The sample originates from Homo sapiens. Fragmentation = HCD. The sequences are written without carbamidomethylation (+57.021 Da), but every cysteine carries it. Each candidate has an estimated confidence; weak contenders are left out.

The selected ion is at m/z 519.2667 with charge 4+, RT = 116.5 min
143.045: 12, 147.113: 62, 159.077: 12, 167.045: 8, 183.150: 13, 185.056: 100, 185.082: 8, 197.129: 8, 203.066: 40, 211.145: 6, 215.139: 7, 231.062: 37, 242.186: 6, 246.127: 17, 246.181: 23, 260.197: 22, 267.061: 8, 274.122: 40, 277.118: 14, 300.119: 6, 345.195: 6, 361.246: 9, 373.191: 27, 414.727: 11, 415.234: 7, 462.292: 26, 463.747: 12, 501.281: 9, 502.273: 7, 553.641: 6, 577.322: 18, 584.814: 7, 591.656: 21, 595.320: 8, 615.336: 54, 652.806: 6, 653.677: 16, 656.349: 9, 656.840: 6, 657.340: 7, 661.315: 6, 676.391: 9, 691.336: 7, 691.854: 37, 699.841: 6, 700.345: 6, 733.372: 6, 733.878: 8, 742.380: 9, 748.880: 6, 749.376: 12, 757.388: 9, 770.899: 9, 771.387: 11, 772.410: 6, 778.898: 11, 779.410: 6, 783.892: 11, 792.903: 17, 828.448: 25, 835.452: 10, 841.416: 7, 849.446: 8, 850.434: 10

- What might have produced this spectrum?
  - DDANVVRDRDLEVDTTLK [0.99]

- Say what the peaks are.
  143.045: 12 ?, 147.113: 62 y1, 159.077: 12 ?, 167.045: 8 ?, 183.150: 13 ?, 185.056: 100 ?, 185.082: 8 ?, 197.129: 8 ?, 203.066: 40 a2, 211.145: 6 ?, 215.139: 7 ?, 231.062: 37 b2, 242.186: 6 y2-H2O, 246.127: 17 ?, 246.181: 23 ?, 260.197: 22 y2, 267.061: 8 ?, 274.122: 40 ?, 277.118: 14 ?, 300.119: 6 ?, 345.195: 6 ?, 361.246: 9 y3, 373.191: 27 ?, 414.727: 11 ?, 415.234: 7 ?, 462.292: 26 y4, 463.747: 12 ?, 501.281: 9 ?, 502.273: 7 ?, 553.641: 6 y14(3+), 577.322: 18 y5, 584.814: 7 ?, 591.656: 21 y15(3+), 595.320: 8 y10(2+), 615.336: 54 y16(3+), 652.806: 6 ?, 653.677: 16 y17(3+), 656.349: 9 ?, 656.840: 6 ?, 657.340: 7 ?, 661.315: 6 ?, 676.391: 9 y6, 691.336: 7 ?, 691.854: 37 ?, 699.841: 6 b12(2+), 700.345: 6 b12(2+)+i, 733.372: 6 ?, 733.878: 8 ?, 742.380: 9 ?, 748.880: 6 ?, 749.376: 12 b13(2+), 757.388: 9 ?, 770.899: 9 ?, 771.387: 11 ?, 772.410: 6 ?, 778.898: 11 ?, 779.410: 6 ?, 783.892: 11 ?, 792.903: 17 ?, 828.448: 25 ?, 835.452: 10 ?, 841.416: 7 ?, 849.446: 8 ?, 850.434: 10 ?

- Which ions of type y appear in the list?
  y1, y2, y3, y4, y5, y6, y10, y14, y15, y16 and y17.

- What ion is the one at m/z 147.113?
  Ion: y1. m/z: 147.113. Corresponds to the last residue (K), charge 1+.

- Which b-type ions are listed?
  b2, b12 and b13.